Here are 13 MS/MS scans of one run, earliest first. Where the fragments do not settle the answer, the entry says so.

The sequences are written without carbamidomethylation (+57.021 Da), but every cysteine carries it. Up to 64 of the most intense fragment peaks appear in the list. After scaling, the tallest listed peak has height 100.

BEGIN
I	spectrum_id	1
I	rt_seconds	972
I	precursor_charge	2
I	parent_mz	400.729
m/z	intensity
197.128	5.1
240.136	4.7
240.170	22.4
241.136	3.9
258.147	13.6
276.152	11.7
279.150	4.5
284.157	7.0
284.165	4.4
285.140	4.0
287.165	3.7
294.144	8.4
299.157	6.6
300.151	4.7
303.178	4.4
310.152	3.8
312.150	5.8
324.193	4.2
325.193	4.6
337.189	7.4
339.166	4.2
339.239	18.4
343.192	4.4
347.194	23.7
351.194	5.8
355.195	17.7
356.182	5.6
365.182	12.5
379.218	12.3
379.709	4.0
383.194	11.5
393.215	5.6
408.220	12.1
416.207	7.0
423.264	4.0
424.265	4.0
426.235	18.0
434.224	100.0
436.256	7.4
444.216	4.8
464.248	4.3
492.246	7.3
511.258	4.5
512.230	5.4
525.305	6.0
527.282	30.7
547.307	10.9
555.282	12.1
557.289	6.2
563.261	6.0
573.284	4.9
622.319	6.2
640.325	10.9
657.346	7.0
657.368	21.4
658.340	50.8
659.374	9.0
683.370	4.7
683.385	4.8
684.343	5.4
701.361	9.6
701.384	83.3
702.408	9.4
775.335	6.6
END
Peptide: VAT(-h2o)ISAEK (very likely, 85%)
Modifications: dehydration on T3
Chemical formula: C35H61N9O12
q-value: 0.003
Order not shown by the fragments: A2-T3, E7-K8
Peak annotations:
| m/z | ion |
|---|---|
| 434.224 | y4 |
| 701.384 | y7 |
| 347.194 | y3 |
| 355.195 | int(AT(-h2o)IS) |
| 258.147 | y2-H2O |
| 276.152 | y2 |
| 547.307 | y5 |
| 436.256 | b5-H2O |
| 416.207 | y4-H2O |
| 525.305 | b6 |
| 351.194 | y7^2+ |
| 684.343 | y7-NH3 |
| 683.370 | y7-H2O |

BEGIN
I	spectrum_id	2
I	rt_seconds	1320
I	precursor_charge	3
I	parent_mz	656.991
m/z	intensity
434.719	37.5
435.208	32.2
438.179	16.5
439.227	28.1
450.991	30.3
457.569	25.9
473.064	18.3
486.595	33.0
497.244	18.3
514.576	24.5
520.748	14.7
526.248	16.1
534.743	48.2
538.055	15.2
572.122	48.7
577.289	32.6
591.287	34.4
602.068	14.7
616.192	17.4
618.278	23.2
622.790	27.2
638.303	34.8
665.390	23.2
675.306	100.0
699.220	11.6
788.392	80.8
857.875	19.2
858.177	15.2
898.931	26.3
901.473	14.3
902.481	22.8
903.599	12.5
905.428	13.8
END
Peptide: ATSQTHAHAYLLGEDQAR (very likely, 90%)
Modifications: none
Chemical formula: C83H129N27O29
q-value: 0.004
Order not shown by the fragments: A1-T2, S3-A9, E14-R18
Peak annotations:
| m/z | ion |
|---|---|
| 675.306 | y6 |
| 788.392 | y7 |
| 534.743 | b10^2+ |
| 591.287 | b11^2+ |
| 898.931 | y16^2+ |
| 618.278 | y5 |
| 901.473 | y8 |
| 905.428 | b9 |

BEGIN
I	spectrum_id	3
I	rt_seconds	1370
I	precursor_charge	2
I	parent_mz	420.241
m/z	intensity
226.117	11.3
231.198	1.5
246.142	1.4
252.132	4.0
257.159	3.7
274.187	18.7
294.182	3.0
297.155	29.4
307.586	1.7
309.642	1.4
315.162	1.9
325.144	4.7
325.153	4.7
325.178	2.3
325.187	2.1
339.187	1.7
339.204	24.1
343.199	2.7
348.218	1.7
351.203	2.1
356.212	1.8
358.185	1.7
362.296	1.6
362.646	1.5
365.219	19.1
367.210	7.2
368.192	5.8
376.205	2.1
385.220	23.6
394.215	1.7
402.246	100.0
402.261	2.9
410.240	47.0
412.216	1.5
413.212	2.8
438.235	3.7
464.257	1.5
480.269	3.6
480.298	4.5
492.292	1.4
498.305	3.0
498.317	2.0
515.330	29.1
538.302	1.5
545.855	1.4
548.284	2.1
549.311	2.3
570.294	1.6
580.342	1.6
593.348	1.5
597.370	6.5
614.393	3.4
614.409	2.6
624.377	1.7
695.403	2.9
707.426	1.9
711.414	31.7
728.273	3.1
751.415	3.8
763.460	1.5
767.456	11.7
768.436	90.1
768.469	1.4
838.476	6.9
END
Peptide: AGD(-h2o)VIQVR (very likely, 90%)
Modifications: dehydration on D3
Chemical formula: C36H62N12O11
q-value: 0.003
Order not shown by the fragments: V7-R8
Peak annotations:
| m/z | ion |
|---|---|
| 402.246 | y3 |
| 768.436 | y7 |
| 410.240 | a5 |
| 711.414 | y6 |
| 297.155 | a4 |
| 515.330 | y4 |
| 385.220 | y3-NH3 |
| 274.187 | y2 |
| 597.370 | y5-NH3 |
| 325.153 | b4 |
| 751.415 | y7-NH3 |
| 438.235 | b5 |
| 257.159 | y2-NH3 |
| 614.393 | y5 |
| 498.305 | y4-NH3 |
| 548.284 | b6-H2O |
| 376.205 | y7-NH3^2+ |
| 356.212 | y6^2+ |

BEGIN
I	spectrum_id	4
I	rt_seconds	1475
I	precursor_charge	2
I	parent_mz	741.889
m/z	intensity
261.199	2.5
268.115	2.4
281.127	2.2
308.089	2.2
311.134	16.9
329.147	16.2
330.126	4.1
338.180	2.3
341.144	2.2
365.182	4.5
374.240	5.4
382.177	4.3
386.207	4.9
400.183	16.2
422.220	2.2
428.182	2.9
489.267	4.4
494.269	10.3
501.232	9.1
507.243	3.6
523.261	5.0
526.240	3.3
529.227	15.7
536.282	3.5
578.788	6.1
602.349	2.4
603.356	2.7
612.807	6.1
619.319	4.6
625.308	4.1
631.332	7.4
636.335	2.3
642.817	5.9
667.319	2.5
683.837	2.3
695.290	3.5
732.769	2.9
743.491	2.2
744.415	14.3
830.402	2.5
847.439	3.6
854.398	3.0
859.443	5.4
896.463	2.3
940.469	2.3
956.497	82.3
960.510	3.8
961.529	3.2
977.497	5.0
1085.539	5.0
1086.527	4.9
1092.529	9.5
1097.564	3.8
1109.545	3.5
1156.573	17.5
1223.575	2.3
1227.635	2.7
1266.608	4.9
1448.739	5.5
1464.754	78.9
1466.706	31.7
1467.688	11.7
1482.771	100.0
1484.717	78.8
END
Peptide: QKEHLNMLN(deam)NLK (very likely, 85%)
Modifications: deamidation on N9
Chemical formula: C63H107N19O20S
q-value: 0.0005
Order not shown by the fragments: Q1-E3, N6-M7, L11-K12
Peak annotations:
| m/z | ion |
|---|---|
| 1482.771 | parent |
| 1092.529 | b9-NH3 |
| 374.240 | y3 |
| 523.261 | b4 |
| 977.497 | b8-NH3 |
| 386.207 | b3 |
| 619.319 | b5-NH3 |
| 489.267 | y4 |
| 1097.564 | y9 |
| 960.510 | y8 |
| 847.439 | y7 |
| 1109.545 | b9 |
| 830.402 | y7-NH3 |
| 602.349 | y5 |
| 636.335 | b5 |
| 1223.575 | b10 |

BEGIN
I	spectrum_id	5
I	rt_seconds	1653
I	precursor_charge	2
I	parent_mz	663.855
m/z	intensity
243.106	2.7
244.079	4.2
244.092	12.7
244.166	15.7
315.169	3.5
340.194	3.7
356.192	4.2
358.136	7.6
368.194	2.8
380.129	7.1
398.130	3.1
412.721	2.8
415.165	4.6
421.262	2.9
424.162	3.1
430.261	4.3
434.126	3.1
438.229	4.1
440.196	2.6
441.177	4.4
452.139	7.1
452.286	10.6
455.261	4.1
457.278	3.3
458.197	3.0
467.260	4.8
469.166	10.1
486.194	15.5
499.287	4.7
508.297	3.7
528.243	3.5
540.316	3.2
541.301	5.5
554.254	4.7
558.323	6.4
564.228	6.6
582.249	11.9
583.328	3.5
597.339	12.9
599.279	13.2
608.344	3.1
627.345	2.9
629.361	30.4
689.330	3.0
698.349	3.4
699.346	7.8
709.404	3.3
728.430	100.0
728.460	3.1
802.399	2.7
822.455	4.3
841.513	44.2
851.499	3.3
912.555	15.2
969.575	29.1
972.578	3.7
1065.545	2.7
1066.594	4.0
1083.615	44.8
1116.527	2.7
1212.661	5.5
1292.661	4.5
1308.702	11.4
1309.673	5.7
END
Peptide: NQ(deam)NGAIVAQSVPK (very likely, 90%); alternatively N(deam)QNGAIVAQSVPK (long shot, 10%)
Positional isomers that this scan does not fully resolve.
Modifications: deamidation on Q2
Chemical formula: C56H95N17O20
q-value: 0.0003
Order not shown by the fragments: S10-V11, P12-K13
Peak annotations for the first candidate:
| m/z | ion |
|---|---|
| 728.430 | y7 |
| 1083.615 | y11 |
| 841.513 | y8 |
| 629.361 | y6 |
| 969.575 | y10 |
| 244.166 | y2 |
| 486.194 | b5 |
| 912.555 | y9 |
| 599.279 | b6 |
| 244.092 | b2 |
| 582.249 | b6-NH3 |
| 469.166 | b5-NH3 |
| 358.136 | b3 |
| 558.323 | y5 |
| 1212.661 | y12 |
| 541.301 | y5-NH3 |
| 430.261 | y4 |
| 356.192 | int(NGAI) |
| 1066.594 | y11-NH3 |
| 315.169 | int(QSV) |
| 698.349 | b7 |
| 540.316 | y5-H2O |
| 398.130 | b4-NH3 |
| 458.197 | a5 |
| 421.262 | y8^2+ |
| 1065.545 | b11-H2O |

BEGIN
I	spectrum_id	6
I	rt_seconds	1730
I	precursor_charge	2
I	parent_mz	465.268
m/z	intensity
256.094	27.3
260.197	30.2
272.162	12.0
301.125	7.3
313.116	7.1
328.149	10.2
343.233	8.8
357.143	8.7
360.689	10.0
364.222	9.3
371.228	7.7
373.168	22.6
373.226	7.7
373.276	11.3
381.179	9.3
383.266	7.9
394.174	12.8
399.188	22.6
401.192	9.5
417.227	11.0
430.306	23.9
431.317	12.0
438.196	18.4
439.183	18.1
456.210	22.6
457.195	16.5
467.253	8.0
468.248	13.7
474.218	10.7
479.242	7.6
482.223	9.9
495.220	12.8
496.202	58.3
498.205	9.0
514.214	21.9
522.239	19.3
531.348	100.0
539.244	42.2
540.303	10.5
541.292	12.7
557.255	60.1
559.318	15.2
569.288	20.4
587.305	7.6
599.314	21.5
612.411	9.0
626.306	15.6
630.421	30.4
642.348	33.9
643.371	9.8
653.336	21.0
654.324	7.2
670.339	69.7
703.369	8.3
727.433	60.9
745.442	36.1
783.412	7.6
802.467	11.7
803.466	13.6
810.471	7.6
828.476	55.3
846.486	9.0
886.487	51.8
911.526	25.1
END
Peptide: unidentified

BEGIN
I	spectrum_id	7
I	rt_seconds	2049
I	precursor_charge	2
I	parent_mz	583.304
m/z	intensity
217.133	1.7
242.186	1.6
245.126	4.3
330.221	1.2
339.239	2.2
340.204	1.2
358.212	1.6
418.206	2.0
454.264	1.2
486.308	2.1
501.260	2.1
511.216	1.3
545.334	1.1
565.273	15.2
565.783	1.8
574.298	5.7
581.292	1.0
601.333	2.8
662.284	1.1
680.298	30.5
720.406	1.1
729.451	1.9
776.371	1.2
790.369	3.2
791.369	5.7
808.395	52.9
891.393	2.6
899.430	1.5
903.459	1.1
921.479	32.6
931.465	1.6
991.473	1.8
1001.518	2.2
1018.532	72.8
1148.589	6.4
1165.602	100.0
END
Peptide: FPIKDFNER (near certain, 99%)
Modifications: none
Chemical formula: C54H80N14O15
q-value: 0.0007
Order not shown by the fragments: N7-R9
Peak annotations:
| m/z | ion |
|---|---|
| 1165.602 | parent |
| 1018.532 | y8 |
| 808.395 | y6 |
| 921.479 | y7 |
| 680.298 | y5 |
| 565.273 | y4 |
| 574.298 | parent-H2O^2+ |
| 791.369 | y6-NH3 |
| 245.126 | b2 |
| 601.333 | b5 |
| 339.239 | int(PIK) |
| 501.260 | y8-NH3^2+ |
| 486.308 | b4 |
| 418.206 | y3 |
| 217.133 | a2 |
| 242.186 | int(IK) |
| 358.212 | b3 |
| 454.264 | int(PIKD) |
| 340.204 | b3-H2O |
| 330.221 | a3 |
| 662.284 | y5-H2O |
| 903.459 | y7-H2O |

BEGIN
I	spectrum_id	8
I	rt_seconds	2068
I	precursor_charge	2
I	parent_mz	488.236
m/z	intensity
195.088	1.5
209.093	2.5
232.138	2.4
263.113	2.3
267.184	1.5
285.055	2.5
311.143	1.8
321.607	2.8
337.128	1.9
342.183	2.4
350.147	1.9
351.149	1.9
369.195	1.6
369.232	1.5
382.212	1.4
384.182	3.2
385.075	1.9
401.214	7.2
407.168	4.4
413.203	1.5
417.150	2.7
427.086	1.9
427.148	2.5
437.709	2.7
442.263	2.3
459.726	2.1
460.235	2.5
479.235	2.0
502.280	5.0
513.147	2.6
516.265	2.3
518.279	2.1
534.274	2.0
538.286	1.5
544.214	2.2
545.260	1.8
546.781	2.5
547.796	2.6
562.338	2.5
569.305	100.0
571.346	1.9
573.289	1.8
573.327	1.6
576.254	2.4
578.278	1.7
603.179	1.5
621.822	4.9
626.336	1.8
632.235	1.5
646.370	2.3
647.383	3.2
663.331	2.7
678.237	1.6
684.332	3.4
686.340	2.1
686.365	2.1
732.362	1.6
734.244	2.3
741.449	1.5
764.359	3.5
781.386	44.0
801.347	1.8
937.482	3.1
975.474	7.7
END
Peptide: GHPDPAPER (near certain, 99%)
Modifications: none
Chemical formula: C41H62N14O14
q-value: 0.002
Order not shown by the fragments: P5-A6, P7-E8
Peak annotations:
| m/z | ion |
|---|---|
| 569.305 | y5 |
| 781.386 | y7 |
| 401.214 | y3 |
| 407.168 | b4 |
| 764.359 | y7-NH3 |
| 684.332 | y6 |
| 459.726 | y8^2+ |
| 479.235 | parent-H2O^2+ |
| 350.147 | int(HPD) |
| 801.347 | b8 |
| 195.088 | b2 |

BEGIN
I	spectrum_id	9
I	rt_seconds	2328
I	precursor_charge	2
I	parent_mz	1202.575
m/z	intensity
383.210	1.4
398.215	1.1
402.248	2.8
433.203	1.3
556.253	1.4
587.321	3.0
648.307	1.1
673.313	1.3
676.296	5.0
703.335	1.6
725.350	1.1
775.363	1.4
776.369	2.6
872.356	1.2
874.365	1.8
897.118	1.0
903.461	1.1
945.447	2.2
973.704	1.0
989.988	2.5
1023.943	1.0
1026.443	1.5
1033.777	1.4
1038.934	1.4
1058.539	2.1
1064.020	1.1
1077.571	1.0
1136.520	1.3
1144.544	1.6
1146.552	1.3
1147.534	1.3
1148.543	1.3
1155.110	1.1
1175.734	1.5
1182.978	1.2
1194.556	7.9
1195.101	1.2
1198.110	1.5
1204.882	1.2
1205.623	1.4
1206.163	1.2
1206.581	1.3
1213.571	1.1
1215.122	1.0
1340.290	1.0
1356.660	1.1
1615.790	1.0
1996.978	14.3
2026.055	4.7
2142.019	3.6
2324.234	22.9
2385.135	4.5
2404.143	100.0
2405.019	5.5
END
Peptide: NFDGLEVDGTVAQINQDGQ(deam)LNR (long shot, 30%); alternatively NFDGLEVDGTVAQIN(deam)QDGQLNR (long shot, 30%); alternatively NFDGLEVDGTVAQINQ(deam)DGQLNR (long shot, 20%)
Positional isomers that this scan does not fully resolve.
Peak annotations for the first candidate:
| m/z | ion |
|---|---|
| 2404.143 | parent |
| 676.296 | b6 |
| 402.248 | y3 |
| 945.447 | y8 |
| 1058.539 | y9 |
| 703.335 | y6 |
| 775.363 | b7 |
| 1147.534 | b11 |
| 1148.543 | b11 iso1 |
| 1356.660 | y12 |

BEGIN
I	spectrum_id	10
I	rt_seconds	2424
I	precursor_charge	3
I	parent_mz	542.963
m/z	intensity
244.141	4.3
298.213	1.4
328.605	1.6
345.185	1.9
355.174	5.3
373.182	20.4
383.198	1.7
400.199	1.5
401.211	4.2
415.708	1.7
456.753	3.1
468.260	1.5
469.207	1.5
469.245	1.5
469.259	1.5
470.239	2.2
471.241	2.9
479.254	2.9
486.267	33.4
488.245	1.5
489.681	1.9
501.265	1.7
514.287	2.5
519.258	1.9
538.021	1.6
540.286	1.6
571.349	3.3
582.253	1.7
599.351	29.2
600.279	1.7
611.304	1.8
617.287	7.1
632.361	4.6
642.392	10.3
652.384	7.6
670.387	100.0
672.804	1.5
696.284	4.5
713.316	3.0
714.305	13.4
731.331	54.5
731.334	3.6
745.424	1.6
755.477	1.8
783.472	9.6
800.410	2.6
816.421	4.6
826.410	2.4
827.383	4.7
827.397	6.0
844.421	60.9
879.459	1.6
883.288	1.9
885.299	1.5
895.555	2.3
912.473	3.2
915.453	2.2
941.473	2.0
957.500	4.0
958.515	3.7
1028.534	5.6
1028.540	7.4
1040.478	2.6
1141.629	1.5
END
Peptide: KGNTSENLIALLES(-h2o)R (very likely, 85%)
Modifications: dehydration on S14
Chemical formula: C69H119N21O24
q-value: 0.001
Order not shown by the fragments: K1-T4, S14-R15
Peak annotations:
| m/z | ion |
|---|---|
| 670.387 | y6 |
| 844.421 | b8 |
| 731.331 | b7 |
| 486.267 | y4 |
| 599.351 | y5 |
| 373.182 | y3 |
| 714.305 | b7-NH3 |
| 783.472 | y7 |
| 652.384 | y6-H2O |
| 1028.540 | b10 |
| 617.287 | b6 |
| 355.174 | y3-H2O |
| 827.383 | b8-NH3 |
| 816.421 | a8 |
| 244.141 | y2 |
| 401.211 | b4 |
| 957.500 | b9 |
| 713.316 | b7-H2O |
| 479.254 | b9^2+ |
| 826.410 | b8-H2O |
| 470.239 | b5-H2O |
| 488.245 | b5 |
| 468.260 | y4-H2O |
| 469.245 | y4-NH3 |
| 1141.629 | b11 |
| 298.213 | int(LIA) |

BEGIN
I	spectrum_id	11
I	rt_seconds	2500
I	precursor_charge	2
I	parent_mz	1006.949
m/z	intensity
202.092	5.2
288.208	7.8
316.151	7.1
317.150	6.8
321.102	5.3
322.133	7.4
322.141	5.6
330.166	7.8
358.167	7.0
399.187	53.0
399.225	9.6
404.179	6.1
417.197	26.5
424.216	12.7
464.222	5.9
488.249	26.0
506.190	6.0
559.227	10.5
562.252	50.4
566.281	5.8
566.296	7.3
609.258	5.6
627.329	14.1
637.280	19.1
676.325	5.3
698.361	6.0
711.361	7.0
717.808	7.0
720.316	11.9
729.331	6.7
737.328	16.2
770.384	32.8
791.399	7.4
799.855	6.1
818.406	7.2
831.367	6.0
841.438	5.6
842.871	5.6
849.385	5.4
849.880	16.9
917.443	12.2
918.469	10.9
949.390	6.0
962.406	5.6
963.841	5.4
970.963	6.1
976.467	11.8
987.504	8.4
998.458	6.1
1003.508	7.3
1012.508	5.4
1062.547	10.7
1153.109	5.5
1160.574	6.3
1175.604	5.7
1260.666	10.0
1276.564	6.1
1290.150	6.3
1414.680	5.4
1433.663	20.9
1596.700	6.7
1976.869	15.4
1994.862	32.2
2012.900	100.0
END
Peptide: SDITYGTNN(deam)EFGFDYLR (toss-up, 50%); alternatively SDITYGTN(deam)NEFGFDYLR (long shot, 35%)
Positional isomers that this scan does not fully resolve.
Peak annotations for the first candidate:
| m/z | ion |
|---|---|
| 2012.900 | parent |
| 399.187 | b4-H2O |
| 562.252 | b5-H2O |
| 770.384 | y6 |
| 417.197 | b4 |
| 637.280 | b6 |
| 917.443 | y7 |
| 720.316 | b7-H2O |
| 288.208 | y2 |
| 330.166 | int(DIT) |
| 566.296 | y4 |
| 316.151 | b3 |
| 1596.700 | y13 |
| 506.190 | int(NN(deam)EF) |
| 949.390 | b9-H2O |
| 322.141 | int(TYG) |
| 849.385 | y14^2+ |

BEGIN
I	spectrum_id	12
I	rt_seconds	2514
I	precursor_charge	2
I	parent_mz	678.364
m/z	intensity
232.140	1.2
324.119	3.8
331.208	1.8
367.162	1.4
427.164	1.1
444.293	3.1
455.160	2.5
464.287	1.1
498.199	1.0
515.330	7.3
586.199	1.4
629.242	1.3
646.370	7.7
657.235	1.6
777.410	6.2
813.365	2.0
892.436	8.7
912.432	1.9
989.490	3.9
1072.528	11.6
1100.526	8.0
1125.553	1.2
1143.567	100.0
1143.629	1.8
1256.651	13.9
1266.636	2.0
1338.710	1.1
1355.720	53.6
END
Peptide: VIAT(-h2o)PDMMALVGR (very likely, 90%)
Modifications: dehydration on T4
Chemical formula: C59H102N16O16S2
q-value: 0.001
Order not shown by the fragments: G12-R13
Peak annotations:
| m/z | ion |
|---|---|
| 1143.567 | y11 |
| 1355.720 | parent |
| 1256.651 | y12 |
| 1072.528 | y10 |
| 892.436 | y8 |
| 646.370 | y6 |
| 515.330 | y5 |
| 777.410 | y7 |
| 989.490 | y9 |
| 444.293 | y4 |
| 912.432 | b9 |
| 331.208 | y3 |
| 367.162 | int(AT(-h2o)PD) |
| 1125.553 | y11-H2O |
| 232.140 | y2 |
| 464.287 | b5 |
| 427.164 | int(T(-h2o)PDM) |

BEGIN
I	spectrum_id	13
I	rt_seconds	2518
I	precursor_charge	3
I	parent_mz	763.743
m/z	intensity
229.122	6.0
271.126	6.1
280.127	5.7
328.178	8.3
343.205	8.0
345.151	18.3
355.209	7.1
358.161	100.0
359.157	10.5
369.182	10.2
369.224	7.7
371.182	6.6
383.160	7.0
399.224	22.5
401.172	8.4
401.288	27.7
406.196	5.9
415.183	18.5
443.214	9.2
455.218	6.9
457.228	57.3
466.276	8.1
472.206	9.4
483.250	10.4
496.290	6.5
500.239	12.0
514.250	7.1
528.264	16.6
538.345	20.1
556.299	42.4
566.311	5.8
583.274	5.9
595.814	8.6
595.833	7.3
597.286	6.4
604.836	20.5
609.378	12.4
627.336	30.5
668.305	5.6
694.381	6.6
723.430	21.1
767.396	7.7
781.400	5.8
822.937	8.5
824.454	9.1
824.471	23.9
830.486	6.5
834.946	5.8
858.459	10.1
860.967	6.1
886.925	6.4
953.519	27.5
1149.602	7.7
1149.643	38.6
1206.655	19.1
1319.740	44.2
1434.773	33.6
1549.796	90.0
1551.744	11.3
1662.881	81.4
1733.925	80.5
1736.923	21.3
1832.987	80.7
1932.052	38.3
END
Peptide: DIEVVAIN(deam)DLGPVETNAHLLR (near certain, 98%)
Modifications: deamidation on N8
Chemical formula: C100H165N27O34
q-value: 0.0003
Order not shown by the fragments: D1-I2, P12-V13, L19-R21
Peak annotations:
| m/z | ion |
|---|---|
| 358.161 | b3 |
| 1549.796 | y14 |
| 1662.881 | y15 |
| 1832.987 | y17 |
| 1733.925 | y16 |
| 457.228 | b4 |
| 1319.740 | y12 |
| 556.299 | b5 |
| 1149.643 | y10 |
| 1932.052 | y18 |
| 1434.773 | y13 |
| 627.336 | b6 |
| 401.288 | y3 |
| 953.519 | y8 |
| 824.471 | y7 |
| 399.224 | int(EVVA) |
| 723.430 | y6 |
| 538.345 | y4 |
| 1206.655 | y11 |
| 415.183 | int(AIN(deam)D) |
| 609.378 | y5 |
| 858.459 | y16-H2O^2+ |
| 822.937 | y15-H2O^2+ |
| 229.122 | b2 |
| 566.311 | y10-H2O^2+ |

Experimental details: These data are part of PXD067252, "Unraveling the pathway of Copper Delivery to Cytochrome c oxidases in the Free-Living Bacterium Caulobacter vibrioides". The specimen is from Caulobacter vibrioides NA1000. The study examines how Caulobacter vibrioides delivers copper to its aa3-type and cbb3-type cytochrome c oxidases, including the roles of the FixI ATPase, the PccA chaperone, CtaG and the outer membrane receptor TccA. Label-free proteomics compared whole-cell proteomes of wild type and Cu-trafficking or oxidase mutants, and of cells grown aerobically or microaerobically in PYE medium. Recorded for this sample: strain: NA1000; material: whole cells. Cleavage enzyme: trypsin. Note that the instrument was timsTOF Pro.